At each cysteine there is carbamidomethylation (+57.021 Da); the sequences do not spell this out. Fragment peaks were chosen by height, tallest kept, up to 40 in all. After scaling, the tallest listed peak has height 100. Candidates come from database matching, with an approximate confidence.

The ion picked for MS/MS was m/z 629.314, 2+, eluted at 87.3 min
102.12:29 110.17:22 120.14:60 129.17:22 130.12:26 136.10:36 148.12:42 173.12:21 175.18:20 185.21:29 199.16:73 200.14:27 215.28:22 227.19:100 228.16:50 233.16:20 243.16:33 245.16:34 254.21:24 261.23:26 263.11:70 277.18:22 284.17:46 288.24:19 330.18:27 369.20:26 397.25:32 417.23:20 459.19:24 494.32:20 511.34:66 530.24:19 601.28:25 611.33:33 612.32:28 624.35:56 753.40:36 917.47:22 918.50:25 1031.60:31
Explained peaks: 148.12 y1 +E, 263.11 y2 +D, 1031.60 y9, 227.19 b2 +(+26)-SL, 284.17 b3 +G, 397.25 b4 +I, 511.34 b5 +N, 624.35 b6 +I, 753.40 b7 +E, 130.12 y1-H2O, 494.32 b5-NH3, 199.16 a2, 369.20 a4
Call: (+26)-SLGINIELEDE
P(correct): 0.85
Could also be: nothing close
Mods: an acetaldehyde adduct on the N-terminus | Monoisotopic mass: 1256.6136 Da | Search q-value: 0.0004 | Measured neutral mass: 1256.613 Da

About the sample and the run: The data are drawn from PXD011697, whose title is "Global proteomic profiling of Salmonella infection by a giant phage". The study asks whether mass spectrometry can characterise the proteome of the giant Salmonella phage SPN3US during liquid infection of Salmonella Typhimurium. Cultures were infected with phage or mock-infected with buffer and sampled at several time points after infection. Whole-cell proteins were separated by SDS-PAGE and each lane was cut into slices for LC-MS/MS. Sample details: organism: Salmonella enterica serovar Typhimurium; material: cells; medium: M9CA medium with glucose. Protein digestion was performed with trypsin. The instrument used was Orbitrap Fusion Lumos. Fragment masses are of low resolution, good to about 0.5 m/z.